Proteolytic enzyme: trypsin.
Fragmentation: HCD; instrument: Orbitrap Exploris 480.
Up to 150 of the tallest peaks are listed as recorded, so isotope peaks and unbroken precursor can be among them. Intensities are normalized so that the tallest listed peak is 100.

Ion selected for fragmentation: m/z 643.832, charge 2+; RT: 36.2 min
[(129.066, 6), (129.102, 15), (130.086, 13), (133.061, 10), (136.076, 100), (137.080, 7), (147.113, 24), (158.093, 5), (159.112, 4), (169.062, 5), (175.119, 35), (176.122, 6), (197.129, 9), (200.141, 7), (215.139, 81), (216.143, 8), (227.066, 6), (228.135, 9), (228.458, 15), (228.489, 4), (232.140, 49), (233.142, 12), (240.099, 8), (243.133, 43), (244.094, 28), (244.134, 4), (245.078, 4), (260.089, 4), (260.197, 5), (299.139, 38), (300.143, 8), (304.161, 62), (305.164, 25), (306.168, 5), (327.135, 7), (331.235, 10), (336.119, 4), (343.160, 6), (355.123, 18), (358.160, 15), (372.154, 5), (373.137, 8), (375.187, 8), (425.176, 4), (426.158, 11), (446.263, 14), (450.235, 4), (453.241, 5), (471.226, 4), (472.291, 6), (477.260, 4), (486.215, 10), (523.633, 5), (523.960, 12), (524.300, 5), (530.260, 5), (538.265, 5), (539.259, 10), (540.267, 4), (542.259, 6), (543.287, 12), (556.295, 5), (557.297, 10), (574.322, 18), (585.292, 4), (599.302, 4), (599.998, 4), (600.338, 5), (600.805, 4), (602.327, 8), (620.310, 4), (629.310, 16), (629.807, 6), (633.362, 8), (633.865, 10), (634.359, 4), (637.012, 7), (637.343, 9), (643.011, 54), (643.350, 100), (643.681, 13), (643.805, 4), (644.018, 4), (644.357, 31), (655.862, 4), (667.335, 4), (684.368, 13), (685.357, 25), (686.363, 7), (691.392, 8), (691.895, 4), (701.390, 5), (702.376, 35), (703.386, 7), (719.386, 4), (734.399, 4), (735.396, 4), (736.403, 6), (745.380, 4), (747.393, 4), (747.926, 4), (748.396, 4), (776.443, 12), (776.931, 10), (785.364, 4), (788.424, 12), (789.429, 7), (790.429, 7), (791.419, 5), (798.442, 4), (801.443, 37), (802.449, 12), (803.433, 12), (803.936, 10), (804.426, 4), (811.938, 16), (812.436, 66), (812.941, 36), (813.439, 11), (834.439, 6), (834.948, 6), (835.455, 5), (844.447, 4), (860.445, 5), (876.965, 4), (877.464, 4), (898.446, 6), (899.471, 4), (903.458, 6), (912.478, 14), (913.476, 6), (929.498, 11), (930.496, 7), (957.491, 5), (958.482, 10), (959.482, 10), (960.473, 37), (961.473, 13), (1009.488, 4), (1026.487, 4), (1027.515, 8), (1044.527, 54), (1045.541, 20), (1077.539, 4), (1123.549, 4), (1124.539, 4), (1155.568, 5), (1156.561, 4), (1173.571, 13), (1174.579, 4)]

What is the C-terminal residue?
Lysine [K].

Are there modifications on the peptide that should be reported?
Negative.

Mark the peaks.
y1-H2O+ 129.10
y1-NH3+ 130.09
y1+ 147.11
a2+ 215.14
a2+ isotope 216.14
b2+ 243.13
b2+ isotope 244.13
y2+ 260.20
y3+ 331.24
internal DQV 343.16
internal EDQ-H2O 355.12
b3+ 358.16
internal EDQ 373.14
y4+ 446.26
b4+ 486.22
y5-NH3+ 557.30
y5+ 574.32
b5+ 585.29
y6-H2O+ 684.37
y6-NH3+ 685.36
y6-NH3+ isotope 686.36
y6+ 702.38
y7+ 801.44
y7+ isotope 802.45
y8-NH3+ 912.48
y8-NH3+ isotope 913.48
y8+ 929.50
y8+ isotope 930.50
y9-NH3+ 1027.52
y9+ 1044.53
y10-H2O+ 1155.57
y10+ 1173.57
y10+ isotope 1174.58

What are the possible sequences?
LEDQVQQDAIK
Certainty: 0.99
Other candidates: -

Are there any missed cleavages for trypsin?
Zero.

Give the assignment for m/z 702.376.
You are looking at y6+ at m/z 702.376, which corresponds to the last 6 residues (QQDAIK), charge 1+.

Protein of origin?
Centrosomal protein of 290 kDa (CEP290, O15078), residues 847 to 857.

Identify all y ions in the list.
y1, y2, y3, y4, y5, y6, y7, y8, y9 and y10.